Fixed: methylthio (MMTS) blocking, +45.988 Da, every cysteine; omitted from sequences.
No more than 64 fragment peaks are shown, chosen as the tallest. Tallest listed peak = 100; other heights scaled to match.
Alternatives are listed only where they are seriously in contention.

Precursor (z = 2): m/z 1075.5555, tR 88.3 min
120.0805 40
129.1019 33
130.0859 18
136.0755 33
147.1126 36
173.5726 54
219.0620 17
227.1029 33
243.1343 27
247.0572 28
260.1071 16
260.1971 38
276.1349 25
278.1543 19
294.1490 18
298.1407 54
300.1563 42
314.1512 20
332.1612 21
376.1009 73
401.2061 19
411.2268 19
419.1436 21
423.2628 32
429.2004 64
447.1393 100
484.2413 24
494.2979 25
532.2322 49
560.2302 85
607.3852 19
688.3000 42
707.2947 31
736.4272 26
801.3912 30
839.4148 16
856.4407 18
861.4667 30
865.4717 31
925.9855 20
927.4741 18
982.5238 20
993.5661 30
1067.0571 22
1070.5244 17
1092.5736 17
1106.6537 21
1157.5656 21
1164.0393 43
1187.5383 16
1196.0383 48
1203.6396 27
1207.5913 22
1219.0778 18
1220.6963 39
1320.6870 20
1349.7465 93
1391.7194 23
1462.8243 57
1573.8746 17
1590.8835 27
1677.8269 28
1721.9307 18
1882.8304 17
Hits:
1) ADLEMQIENLKEELAYLK: 0.99
Observed mass: 2149.096 Da
Order not fixed by the main ion series: A1-D2
Explained peaks: 129.1019 (y1-H2O); 130.0859 (y1-NH3); 136.0755 (imm(Y)); 147.1126 (y1); 243.1343 (int LE); 260.1071 (int MQ); 260.1971 (y2); 300.1563 (b3); 401.2061 (a4); 423.2628 (y3); 429.2004 (b4); 494.2979 (y4); 607.3852 (y5); 688.3000 (b6); 736.4272 (y6); 801.3912 (b7); 861.4667 (y14++); 865.4717 (y7); 925.9855 (y15++); 982.5238 (y16++); 993.5661 (y8); 1067.0571 (precursor-NH3++); 1106.6537 (y9); 1157.5656 (b10); 1220.6963 (y10); 1349.7465 (y11); 1462.8243 (y12); 1590.8835 (y13); 1721.9307 (y14)

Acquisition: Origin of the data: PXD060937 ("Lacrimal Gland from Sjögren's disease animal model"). This sample is of Mus musculus origin. The sample: material: lacrimal gland; strain: NOR/LtJ (NOD-derived); health: Sjögren's disease model (dry eye); time: 38 weeks of age; extract: urea lysate, S-Trap tryptic digest. Proteolytic enzyme: trypsin. Mass spectrometer Orbitrap Fusion ETD, fragmentation HCD.